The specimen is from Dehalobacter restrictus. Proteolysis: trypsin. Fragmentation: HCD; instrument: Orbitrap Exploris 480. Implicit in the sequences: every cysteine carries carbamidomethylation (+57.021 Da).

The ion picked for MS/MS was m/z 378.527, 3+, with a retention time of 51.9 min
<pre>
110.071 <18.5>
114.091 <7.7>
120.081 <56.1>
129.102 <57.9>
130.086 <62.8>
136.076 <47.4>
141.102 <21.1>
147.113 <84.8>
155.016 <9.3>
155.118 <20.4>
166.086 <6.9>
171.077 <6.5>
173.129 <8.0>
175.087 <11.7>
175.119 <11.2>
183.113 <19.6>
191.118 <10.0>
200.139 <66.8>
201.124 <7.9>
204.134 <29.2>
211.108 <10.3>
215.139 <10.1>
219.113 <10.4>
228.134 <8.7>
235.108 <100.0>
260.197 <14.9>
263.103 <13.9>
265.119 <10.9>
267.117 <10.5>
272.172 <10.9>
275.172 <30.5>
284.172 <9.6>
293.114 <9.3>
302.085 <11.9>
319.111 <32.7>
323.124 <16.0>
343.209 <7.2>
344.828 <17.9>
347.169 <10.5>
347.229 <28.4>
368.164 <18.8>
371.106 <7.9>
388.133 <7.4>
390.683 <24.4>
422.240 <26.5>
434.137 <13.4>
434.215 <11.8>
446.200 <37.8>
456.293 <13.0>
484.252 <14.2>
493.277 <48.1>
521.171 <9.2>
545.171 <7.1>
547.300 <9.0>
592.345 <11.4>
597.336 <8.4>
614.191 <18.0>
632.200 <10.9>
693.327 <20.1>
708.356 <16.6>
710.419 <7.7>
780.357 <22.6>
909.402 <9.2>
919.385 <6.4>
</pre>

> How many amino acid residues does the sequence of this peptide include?
The peptide has 9 residues.

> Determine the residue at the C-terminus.
That is lysine (K).

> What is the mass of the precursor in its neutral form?
Neutral mass = 3 × (m/z − 1.00728) = 1132.559 Da.

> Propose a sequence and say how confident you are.
MYELLAEHK - 99%

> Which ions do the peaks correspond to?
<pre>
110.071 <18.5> immonium H
114.091 <7.7> unassigned
120.081 <56.1> unassigned
129.102 <57.9> y1-H2O
130.086 <62.8> y1-NH3
136.076 <47.4> immonium Y
141.102 <21.1> unassigned
147.113 <84.8> y1
155.016 <9.3> unassigned
155.118 <20.4> unassigned
166.086 <6.9> unassigned
171.077 <6.5> unassigned
173.129 <8.0> unassigned
175.087 <11.7> unassigned
175.119 <11.2> unassigned
183.113 <19.6> unassigned
191.118 <10.0> unassigned
200.139 <66.8> unassigned
201.124 <7.9> unassigned
204.134 <29.2> unassigned
211.108 <10.3> unassigned
215.139 <10.1> unassigned
219.113 <10.4> unassigned
228.134 <8.7> unassigned
235.108 <100.0> unassigned
260.197 <14.9> unassigned
263.103 <13.9> unassigned
265.119 <10.9> unassigned
267.117 <10.5> a2
272.172 <10.9> unassigned
275.172 <30.5> unassigned
284.172 <9.6> y2
293.114 <9.3> unassigned
302.085 <11.9> unassigned
319.111 <32.7> unassigned
323.124 <16.0> unassigned
343.209 <7.2> unassigned
344.828 <17.9> unassigned
347.169 <10.5> unassigned
347.229 <28.4> unassigned
368.164 <18.8> unassigned
371.106 <7.9> unassigned
388.133 <7.4> unassigned
390.683 <24.4> unassigned
422.240 <26.5> unassigned
434.137 <13.4> unassigned
434.215 <11.8> unassigned
446.200 <37.8> unassigned
456.293 <13.0> unassigned
484.252 <14.2> y4
493.277 <48.1> unassigned
521.171 <9.2> unassigned
545.171 <7.1> unassigned
547.300 <9.0> unassigned
592.345 <11.4> unassigned
597.336 <8.4> y5
614.191 <18.0> unassigned
632.200 <10.9> unassigned
693.327 <20.1> unassigned
708.356 <16.6> unassigned
710.419 <7.7> y6
780.357 <22.6> unassigned
909.402 <9.2> unassigned
919.385 <6.4> unassigned
</pre>

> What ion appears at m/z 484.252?
m/z 484.252 corresponds to y4, i.e. the last 4 residues (AEHK), charge 1+.

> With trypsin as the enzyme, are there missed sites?
It has none.

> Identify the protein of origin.
2-hydroxyacyl-CoA dehydratase (GQ588_12615, A0A857DJ96), residues 109 to 117.